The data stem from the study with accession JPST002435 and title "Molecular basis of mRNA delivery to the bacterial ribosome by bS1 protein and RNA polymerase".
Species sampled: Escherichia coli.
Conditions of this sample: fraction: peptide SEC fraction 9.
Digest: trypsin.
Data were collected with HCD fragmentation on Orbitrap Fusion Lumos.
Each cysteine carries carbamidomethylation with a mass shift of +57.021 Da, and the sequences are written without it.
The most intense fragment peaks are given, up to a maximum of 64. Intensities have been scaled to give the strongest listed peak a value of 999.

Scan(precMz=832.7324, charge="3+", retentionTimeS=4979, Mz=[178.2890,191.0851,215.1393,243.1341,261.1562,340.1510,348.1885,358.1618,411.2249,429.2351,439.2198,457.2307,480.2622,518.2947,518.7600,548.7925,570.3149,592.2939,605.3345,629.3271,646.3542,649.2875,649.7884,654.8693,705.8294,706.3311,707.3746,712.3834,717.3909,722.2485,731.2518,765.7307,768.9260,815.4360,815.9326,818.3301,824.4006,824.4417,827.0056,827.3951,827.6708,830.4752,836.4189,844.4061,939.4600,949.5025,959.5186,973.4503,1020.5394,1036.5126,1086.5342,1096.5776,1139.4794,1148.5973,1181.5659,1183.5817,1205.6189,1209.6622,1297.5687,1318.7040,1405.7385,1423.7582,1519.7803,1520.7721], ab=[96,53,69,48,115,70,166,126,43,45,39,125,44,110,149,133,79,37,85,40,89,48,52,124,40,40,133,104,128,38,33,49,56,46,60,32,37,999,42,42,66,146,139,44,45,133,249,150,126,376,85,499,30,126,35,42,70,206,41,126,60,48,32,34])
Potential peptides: not identified
Neutral mass: 2495.175 Da